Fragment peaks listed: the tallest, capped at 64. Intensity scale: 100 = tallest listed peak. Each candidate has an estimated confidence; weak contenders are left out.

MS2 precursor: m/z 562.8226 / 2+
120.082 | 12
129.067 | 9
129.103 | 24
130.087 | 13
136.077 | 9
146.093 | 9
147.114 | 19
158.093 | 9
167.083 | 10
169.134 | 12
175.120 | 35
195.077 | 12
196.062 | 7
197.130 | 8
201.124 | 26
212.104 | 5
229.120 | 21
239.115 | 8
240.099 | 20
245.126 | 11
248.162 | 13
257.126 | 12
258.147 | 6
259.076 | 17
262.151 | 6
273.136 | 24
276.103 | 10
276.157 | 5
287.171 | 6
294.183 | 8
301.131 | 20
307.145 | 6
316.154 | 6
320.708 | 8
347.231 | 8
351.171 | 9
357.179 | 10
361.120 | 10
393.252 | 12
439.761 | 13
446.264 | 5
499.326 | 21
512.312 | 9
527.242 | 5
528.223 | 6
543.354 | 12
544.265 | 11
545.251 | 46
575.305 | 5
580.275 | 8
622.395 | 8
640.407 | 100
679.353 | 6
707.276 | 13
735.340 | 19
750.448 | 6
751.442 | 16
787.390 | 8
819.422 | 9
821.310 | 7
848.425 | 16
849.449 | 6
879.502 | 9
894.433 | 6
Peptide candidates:
#1 VEQQPPVVTK, very high
Modifications: none
Molecular formula: C50H85N13O16
Calculated monoisotopic mass: 1123.6237 Da
Backbone bonds with an ion: 7 of 9
Stretches of unproven order: V1-E2, P6-V7
Interpreted peaks: y1 at 147.114 | y2 at 248.162 | y3 at 347.231 | y5 at 543.354 | y6 at 640.407 | y6^2 at 320.708 | b2 at 229.120 | b3 at 357.179 | y1-H2O at 129.103 | y1-NH3 at 130.087 | y6-H2O at 622.395 | y7-NH3 at 751.442 | y8-NH3 at 879.502 | y8-H2O^2 at 439.761 | a2 at 201.124 | int(PPV) at 294.183 | int(PPVV) at 393.252

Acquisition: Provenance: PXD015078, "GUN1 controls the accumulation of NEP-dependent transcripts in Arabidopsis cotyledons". Biological source: Arabidopsis thaliana. Recorded for this sample: strain: Col-0; genotype: wild type; material: seedlings (cotyledons); treatment: lincomycin; time: 6 days after sowing; extract: soluble protein fraction. The proteins underwent trypsin digestion. The spectra were recorded on Q Exactive.